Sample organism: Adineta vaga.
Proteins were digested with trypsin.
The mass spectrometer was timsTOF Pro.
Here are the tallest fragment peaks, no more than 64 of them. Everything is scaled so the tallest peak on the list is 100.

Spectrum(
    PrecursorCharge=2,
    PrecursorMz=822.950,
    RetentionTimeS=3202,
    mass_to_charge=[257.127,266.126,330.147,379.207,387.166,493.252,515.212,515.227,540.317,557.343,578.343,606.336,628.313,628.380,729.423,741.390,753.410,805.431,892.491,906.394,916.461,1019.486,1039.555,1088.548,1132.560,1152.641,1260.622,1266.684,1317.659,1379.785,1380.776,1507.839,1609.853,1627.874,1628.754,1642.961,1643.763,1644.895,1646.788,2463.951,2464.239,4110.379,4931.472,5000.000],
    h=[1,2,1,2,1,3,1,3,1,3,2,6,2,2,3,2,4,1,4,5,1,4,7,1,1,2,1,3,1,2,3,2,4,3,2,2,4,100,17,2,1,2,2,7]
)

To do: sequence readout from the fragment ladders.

The precursor is at m/z 822.950, its charge is 2+, and its neutral mass is 1643.885 Da.

Start at 19.018 (water plus a proton) and follow the y series from the C-terminus:
y 557.343: +538.325 = an open gap
y 628.380: +71.037 = A
y 729.423: +101.043 = T
y 892.491: +163.068 = Y
y 1039.555: +147.064 = F
y 1152.641: +113.086 = L/I
y 1266.684: +114.043 = N
y 1379.785: +113.101 = L/I
y 1507.839: +128.054 = Q
MH+ minus the last y ion: 137.05 = H

b series, N-terminal residue first, counted from a proton (1.007):
b2 266.126: +265.119 = possibly H + Q (order not shown)
b3 379.207: +113.081 = L/I
b4 493.252: +114.045 = N
b5 606.336: +113.084 = L/I
b6 753.410: +147.074 = F
b7 916.461: +163.051 = Y
b9 1088.548: +172.087 = possibly A + T (order not shown)
From the final b ion to the whole peptide (MH+ minus water): 538.33 = an open gap

From these steps alone: HQLNLFYTA[538.325]. Each L may be isoleucine.

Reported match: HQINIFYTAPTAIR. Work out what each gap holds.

538.325 = PTAIR (calculated 538.323)
Peptide mass: 1643.878 Da (calculated).

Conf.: near certain
Labelled peaks: b2 266.126, b3 379.207, b4 493.252, y5-NH3 540.317, y5 557.343, a5 578.343, b5 606.336, y6 628.380, y7 729.423, b6 753.410, y8 892.491, b7 916.461, y9 1039.555, b9 1088.548, y10 1152.641, y11 1266.684, y12 1379.785, y13 1507.839, parent 1644.895